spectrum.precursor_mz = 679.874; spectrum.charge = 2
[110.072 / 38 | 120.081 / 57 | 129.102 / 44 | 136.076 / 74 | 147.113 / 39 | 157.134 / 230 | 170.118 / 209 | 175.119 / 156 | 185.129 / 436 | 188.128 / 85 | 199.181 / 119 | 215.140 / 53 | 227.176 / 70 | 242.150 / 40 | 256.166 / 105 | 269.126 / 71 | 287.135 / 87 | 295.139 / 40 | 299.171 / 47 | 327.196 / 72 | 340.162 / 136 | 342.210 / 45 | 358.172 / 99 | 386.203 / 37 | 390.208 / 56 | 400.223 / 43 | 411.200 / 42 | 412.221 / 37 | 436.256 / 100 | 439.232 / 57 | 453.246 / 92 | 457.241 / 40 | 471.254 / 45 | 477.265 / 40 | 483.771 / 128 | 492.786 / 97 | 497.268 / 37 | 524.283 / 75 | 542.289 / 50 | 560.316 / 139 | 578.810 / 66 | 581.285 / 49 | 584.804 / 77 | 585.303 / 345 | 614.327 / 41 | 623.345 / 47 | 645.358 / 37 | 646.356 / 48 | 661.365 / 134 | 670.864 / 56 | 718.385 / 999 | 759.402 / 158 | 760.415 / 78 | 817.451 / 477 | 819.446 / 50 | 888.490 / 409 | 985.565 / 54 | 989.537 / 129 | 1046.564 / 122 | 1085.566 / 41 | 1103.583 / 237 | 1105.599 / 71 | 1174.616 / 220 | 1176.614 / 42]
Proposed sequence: LAAGGTAVGTGLNTR (prob. 0.99)
Mods: none
Formula: C56H99N19O20
Protein: Fumarate hydratase, mitochondrial (FH, P07954)
Protein positions: 272-286
Taxon: Homo sapiens
Neutral mass: 1357.733 Da
Order not shown by the fragments: L1-A2, G11-L12, N13-T14
Identified fragments:
[110.072 / 38 "none" | 120.081 / 57 "none" | 129.102 / 44 "none" | 136.076 / 74 "none" | 147.113 / 39 "none" | 157.134 / 230 "a2+" | 170.118 / 209 "none" | 175.119 / 156 "y1+" | 185.129 / 436 "b2+" | 188.128 / 85 "none" | 199.181 / 119 "none" | 215.140 / 53 "none" | 227.176 / 70 "none" | 242.150 / 40 "none" | 256.166 / 105 "b3+" | 269.126 / 71 "none" | 287.135 / 87 "int AGGT" | 295.139 / 40 "none" | 299.171 / 47 "none" | 327.196 / 72 "none" | 340.162 / 136 "none" | 342.210 / 45 "none" | 358.172 / 99 "none" | 386.203 / 37 "int TGLN" | 390.208 / 56 "y3+" | 400.223 / 43 "y8-H2O++" | 411.200 / 42 "none" | 412.221 / 37 "none" | 436.256 / 100 "none" | 439.232 / 57 "none" | 453.246 / 92 "b6-H2O+" | 457.241 / 40 "none" | 471.254 / 45 "b6+" | 477.265 / 40 "none" | 483.771 / 128 "none" | 492.786 / 97 "none" | 497.268 / 37 "none" | 524.283 / 75 "b7-H2O+" | 542.289 / 50 "b7+" | 560.316 / 139 "y5+" | 578.810 / 66 "y13-H2O++" | 581.285 / 49 "none" | 584.804 / 77 "none" | 585.303 / 345 "none" | 614.327 / 41 "y14-H2O++" | 623.345 / 47 "b8-H2O+" | 645.358 / 37 "none" | 646.356 / 48 "none" | 661.365 / 134 "y6+" | 670.864 / 56 "prec-H2O++" | 718.385 / 999 "y7+" | 759.402 / 158 "none" | 760.415 / 78 "none" | 817.451 / 477 "y8+" | 819.446 / 50 "none" | 888.490 / 409 "y9+" | 985.565 / 54 "none" | 989.537 / 129 "y10+" | 1046.564 / 122 "y11+" | 1085.566 / 41 "y12-H2O+" | 1103.583 / 237 "y12+" | 1105.599 / 71 "none" | 1174.616 / 220 "y13+" | 1176.614 / 42 "none"]

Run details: Taxon: Homo sapiens. Precursor fragmentation: HCD.